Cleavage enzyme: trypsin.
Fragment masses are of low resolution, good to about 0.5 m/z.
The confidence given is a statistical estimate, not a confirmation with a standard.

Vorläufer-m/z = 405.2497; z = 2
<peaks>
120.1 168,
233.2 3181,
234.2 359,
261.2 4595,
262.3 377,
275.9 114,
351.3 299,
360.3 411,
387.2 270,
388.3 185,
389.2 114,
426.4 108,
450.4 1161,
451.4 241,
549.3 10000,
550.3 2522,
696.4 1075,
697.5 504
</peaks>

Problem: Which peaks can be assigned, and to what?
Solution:
- y3, 351.3
- y4, 450.4
- y5, 549.3
- y6, 696.4
- b2, 261.2
- b3, 360.3
- a2, 233.2
- Imm-F, 120.1
- y4 M+1, 451.4
- y5 M+1, 550.3
- y6 M+1, 697.5

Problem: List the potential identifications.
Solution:
  IFVVFGK (98%)

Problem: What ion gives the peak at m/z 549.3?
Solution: The annotation at m/z 549.3 is y5, which stands for the last 5 residues (VVFGK), charge 1+.

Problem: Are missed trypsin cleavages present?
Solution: Missed sites: 0.

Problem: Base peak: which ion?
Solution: The m/z 549.3 peak is y5, meaning the last 5 residues (VVFGK), charge 1+.